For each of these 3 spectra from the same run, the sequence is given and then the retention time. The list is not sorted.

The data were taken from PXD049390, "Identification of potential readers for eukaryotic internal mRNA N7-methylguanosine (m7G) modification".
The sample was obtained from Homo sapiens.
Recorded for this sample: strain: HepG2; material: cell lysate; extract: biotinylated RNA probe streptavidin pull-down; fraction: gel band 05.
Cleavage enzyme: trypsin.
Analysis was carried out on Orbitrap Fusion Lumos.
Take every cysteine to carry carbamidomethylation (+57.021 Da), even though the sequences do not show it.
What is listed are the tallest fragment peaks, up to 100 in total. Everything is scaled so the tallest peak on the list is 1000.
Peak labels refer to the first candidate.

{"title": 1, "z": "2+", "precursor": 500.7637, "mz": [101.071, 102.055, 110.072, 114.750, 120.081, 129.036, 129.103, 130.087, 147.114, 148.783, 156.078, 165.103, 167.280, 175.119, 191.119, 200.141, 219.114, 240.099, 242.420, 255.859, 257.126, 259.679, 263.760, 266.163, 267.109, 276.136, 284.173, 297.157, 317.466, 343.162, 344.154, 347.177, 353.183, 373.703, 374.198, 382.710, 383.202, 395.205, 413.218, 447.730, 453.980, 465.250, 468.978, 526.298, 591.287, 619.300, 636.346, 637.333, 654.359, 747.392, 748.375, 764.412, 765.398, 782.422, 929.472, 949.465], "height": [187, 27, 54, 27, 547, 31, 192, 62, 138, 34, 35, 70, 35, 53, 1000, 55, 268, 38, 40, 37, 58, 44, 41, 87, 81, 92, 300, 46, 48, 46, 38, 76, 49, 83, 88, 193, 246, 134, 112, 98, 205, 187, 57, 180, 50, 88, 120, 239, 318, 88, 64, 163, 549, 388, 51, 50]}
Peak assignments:
  101.071 immonium Q
  102.055 immonium E
  110.072 immonium H
  120.081 immonium F
  129.103 y1-H2O
  130.087 y1-NH3
  147.114 y1
  191.119 a2
  219.114 b2
  257.126 QQ internal
  266.163 y2-H2O
  267.109 EH internal
  276.136 FQ internal
  284.173 y2
  347.177 b3
  382.710 y6-H2O²⁺
  383.202 y6-NH3²⁺
  395.205 y3-H2O
  413.218 y3
  465.250 y7²⁺
  526.298 y4
  636.346 y5-H2O
  637.333 y5-NH3
  654.359 y5
  764.412 y6-H2O
  765.398 y6-NH3
  782.422 y6
  929.472 y7
Proposed sequence: AFQQLEHK (0.99)
Recorded at 14.3 min

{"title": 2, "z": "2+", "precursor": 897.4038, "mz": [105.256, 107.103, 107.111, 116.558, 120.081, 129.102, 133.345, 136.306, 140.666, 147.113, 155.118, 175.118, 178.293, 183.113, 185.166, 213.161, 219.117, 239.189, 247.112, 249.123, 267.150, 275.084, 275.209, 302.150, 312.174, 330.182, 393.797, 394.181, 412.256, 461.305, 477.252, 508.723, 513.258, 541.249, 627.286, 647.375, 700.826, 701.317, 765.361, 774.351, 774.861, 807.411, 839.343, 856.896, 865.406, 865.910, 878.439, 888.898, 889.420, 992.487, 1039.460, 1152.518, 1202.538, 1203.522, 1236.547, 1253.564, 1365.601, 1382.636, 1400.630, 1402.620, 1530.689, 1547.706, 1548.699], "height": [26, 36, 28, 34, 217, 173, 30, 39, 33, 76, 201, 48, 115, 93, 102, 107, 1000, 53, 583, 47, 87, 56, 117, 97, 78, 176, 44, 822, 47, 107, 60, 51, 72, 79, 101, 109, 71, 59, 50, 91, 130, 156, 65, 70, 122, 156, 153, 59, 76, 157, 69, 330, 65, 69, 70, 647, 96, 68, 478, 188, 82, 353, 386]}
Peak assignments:
  120.081 immonium F
  129.102 y1-H2O
  147.113 y1
  183.113 b2-CH4SO
  219.117 a2
  247.112 b2
  249.123 FT internal
  275.084 CN internal
  275.209 y2
  330.182 b3-CH4SO
  394.181 b3
  461.305 y4
  477.252 b4-CH4SO
  513.258 a4
  541.249 b4
  627.286 y11²⁺
  647.375 y6
  700.826 y12²⁺
  774.351 y13²⁺
  807.411 y7
  865.406 parent-CH4SO²⁺
  865.910 parent-CH4SO²⁺ 13C
  878.439 y8
  888.898 parent-NH3²⁺
  992.487 y9
  1152.518 y10
  1236.547 y11-NH3
  1253.564 y11
  1382.636 y12-H2O
  1400.630 y12
  1530.689 y13-NH3
  1547.706 y13
  1548.699 y13 13C
Proposed sequence: M(+15.99)VFFTCNACGESVKK (0.99)
Recorded at 18.5 min

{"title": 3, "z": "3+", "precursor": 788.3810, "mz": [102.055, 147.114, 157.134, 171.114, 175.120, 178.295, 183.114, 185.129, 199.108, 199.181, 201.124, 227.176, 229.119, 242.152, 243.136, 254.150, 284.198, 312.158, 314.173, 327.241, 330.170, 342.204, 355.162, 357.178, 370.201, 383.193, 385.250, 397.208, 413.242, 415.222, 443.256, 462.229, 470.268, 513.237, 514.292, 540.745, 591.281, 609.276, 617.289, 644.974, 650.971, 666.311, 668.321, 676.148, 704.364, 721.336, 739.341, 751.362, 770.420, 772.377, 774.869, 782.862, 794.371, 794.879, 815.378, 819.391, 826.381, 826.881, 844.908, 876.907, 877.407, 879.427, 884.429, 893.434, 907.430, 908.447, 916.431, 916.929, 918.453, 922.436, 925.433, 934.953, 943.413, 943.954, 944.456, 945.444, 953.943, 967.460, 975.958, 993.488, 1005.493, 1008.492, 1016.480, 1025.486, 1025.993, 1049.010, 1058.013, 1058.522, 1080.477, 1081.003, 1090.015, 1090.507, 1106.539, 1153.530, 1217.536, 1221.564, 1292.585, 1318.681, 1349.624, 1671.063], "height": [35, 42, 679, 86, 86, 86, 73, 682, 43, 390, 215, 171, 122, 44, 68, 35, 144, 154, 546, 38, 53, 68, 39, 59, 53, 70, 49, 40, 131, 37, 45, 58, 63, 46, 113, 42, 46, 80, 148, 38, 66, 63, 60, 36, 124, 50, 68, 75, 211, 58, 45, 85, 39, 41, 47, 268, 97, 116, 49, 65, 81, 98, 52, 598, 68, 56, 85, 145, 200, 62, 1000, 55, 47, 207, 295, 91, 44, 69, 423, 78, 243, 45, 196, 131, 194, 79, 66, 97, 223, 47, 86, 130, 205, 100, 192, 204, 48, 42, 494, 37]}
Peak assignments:
  102.055 immonium E
  157.134 a2
  175.120 y1
  185.129 b2
  312.158 EVT-H2O internal
  314.173 b3
  330.170 EVT internal
  342.204 LEV internal
  385.250 a4
  413.242 b4
  514.292 b5
  540.745 y8²⁺
  609.276 y9²⁺
  668.321 y5
  739.341 y11²⁺
  751.362 y6-CH4SO
  782.862 y12²⁺
  826.381 y13²⁺
  826.881 y13²⁺ 13C
  893.434 y15-CH4SO²⁺
  916.431 y15-H2O²⁺
  916.929 y15-NH3²⁺
  925.433 y15²⁺
  943.413 y7
  943.954 y16-CH4SO²⁺
  944.456 y16-CH4SO²⁺ 13C
  975.958 y16²⁺
  993.488 y17-CH4SO²⁺
  1016.480 y17-H2O²⁺
  1025.486 y17²⁺
  1025.993 y17²⁺ 13C
  1058.013 y18-CH4SO²⁺
  1058.522 y18-CH4SO²⁺ 13C
  1080.477 y8
  1081.003 y18-H2O²⁺
  1090.015 y18²⁺
  1153.530 y9-CH4SO
  1217.536 y9
Proposed sequence: ALEVTPTSSFLHHQM(+15.99)GLCYR (0.99)
Recorded at 21.2 min